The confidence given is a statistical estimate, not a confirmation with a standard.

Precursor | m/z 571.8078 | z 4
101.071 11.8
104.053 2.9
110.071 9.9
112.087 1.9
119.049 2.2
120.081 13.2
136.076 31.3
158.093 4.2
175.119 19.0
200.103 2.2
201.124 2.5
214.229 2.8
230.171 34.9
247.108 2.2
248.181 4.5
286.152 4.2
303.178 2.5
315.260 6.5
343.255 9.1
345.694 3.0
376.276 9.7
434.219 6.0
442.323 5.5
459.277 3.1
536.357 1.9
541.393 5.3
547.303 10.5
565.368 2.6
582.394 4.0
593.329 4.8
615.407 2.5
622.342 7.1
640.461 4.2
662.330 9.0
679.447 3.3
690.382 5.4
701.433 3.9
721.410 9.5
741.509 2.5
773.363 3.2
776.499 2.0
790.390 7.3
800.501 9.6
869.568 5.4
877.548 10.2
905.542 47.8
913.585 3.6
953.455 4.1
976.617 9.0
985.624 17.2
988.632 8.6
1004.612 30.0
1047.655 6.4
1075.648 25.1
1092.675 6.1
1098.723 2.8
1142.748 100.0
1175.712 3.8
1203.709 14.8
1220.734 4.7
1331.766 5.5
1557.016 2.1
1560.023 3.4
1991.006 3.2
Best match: [+229.1629]-RPVPPEVAQQYQDIMQR (0.99)
Modifications: a TMT 6/10/11-plex tag on the N-terminus
Monoisotopic mass: 2283.1997 Da
Matched intensity: 52%
Bonds covered: 14 of 16
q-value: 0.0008
Protein match: Coiled-coil and C2 domain-containing protein 1A (CC2D1A, Q6P1N0)
Location: 870-886
Precursor neutral mass: 2283.202 Da
Residues the ladder does not order: R1-V3
Labelled peaks: 101.071 imm. Q, 104.053 imm. M, 112.087 imm. R-NH3, 136.076 imm. Y, 158.093 y1-NH3, 175.119 y1, 230.171 whole tag, 286.152 y2-NH3, 303.178 y2, 434.219 y3, 547.303 y4, 565.368 b3-NH3, 582.394 b3, 662.330 y5, 679.447 b4, 773.363 y6-NH3, 776.499 b5, 790.390 y6, 877.548 a6, 905.542 b6, 953.455 y7, 976.617 a7, 1004.612 b7, 1047.655 a8, 1075.648 b8, 1175.712 a9, 1203.709 b9, 1331.766 b10

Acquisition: Source species: Homo sapiens. Conditions of this sample: strain: iPSC line with NKX2-1 GFP and SFTPC tdTomato reporters; material: iPSC-derived alveolar epithelial type 2 cells; genotype: doxycycline-inducible KRAS G12D in AAVS1; extract: whole proteome; tmt mix: doxycycline vs vehicle. Cleavage enzyme: trypsin. Instrument = Q Exactive HF-X. Where isotope peaks gave a fragment's charge, it was converted to its singly charged m/z.